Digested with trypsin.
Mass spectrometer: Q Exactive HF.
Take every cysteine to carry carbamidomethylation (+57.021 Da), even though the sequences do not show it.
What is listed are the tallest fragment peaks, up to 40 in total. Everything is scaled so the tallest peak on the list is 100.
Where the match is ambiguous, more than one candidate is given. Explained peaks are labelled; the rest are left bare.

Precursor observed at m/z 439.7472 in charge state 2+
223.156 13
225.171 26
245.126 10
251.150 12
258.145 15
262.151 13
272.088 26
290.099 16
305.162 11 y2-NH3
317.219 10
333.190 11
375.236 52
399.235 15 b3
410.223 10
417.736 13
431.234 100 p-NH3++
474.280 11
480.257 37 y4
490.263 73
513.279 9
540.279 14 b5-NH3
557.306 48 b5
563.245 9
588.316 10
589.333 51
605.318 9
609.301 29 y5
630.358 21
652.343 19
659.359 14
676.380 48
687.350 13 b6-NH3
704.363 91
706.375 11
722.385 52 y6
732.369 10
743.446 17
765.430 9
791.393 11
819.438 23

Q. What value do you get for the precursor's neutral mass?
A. In daltons, 877.480, from (m/z − 1.00728) × 2.

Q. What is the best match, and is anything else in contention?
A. RLETGFR, secure, 99%

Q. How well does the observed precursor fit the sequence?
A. theoretical_mz=439.7458; error=+3.2 ppm.

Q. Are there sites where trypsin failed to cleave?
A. Total missed: 1 (after R1).